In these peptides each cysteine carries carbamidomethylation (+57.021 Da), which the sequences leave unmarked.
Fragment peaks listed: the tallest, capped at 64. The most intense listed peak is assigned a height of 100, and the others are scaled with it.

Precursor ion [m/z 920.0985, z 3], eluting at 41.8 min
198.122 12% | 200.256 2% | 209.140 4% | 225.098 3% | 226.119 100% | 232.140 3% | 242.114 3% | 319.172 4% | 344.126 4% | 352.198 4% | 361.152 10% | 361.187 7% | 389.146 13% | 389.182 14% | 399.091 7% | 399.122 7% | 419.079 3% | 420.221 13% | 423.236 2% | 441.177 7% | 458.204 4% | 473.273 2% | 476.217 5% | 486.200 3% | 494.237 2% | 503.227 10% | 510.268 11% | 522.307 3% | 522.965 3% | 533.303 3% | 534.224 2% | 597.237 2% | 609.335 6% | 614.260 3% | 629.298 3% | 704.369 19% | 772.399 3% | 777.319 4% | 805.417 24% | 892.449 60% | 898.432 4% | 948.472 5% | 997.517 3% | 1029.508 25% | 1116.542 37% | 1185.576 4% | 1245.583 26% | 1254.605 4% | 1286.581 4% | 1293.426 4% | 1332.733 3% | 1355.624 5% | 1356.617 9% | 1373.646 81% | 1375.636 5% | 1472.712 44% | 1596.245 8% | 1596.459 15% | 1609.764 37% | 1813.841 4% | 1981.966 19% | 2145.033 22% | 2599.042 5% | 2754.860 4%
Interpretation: (-17.03)-QNYPQYSATIHVQESHSTGNITSGR
How sure: almost certain
Mods: cyclisation to pyroglutamate on the N-terminus | Elemental formula: C117H176N36O42 | Theoretical neutral mass: 2757.2743 Da | Intensity explained: 82% | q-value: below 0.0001 | Order not fixed by the main ion series: Q1-Y3, S7-I10, G19-N20, G24-R25
Assigned peaks: 198.122 int PQ-CO | 225.098 int SH | 226.119 int PQ | 232.140 y2 | 319.172 y3 | 352.198 int TIH | 361.152 a3 | 389.146 b3 | 389.182 int YPQ | 420.221 y4 | 423.236 int ATIH | 458.204 a4 | 476.217 int PQYS | 486.200 b4 | 494.237 int HVQE | 503.227 int NYPQ | 533.303 y5 | 597.237 b5-NH3 | 614.260 b5 | 704.369 y7 | 777.319 b6 | 805.417 y8 | 892.449 y9 | 1029.508 y10 | 1116.542 y11 | 1185.576 y22²⁺ | 1245.583 y12 | 1286.581 b11 | 1355.624 y13-H2O | 1356.617 y13-NH3 | 1373.646 y13 | 1472.712 y14 | 1609.764 y15 | 1981.966 y19 | 2145.033 y20

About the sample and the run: The sample originates from Schistosoma mansoni. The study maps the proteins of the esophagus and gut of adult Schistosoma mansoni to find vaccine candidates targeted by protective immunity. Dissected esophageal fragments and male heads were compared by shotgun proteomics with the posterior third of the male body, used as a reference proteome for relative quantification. Conditions of this sample: material: esophageal fragment; time: adult, 45 days after mouse infection. Protease: trypsin.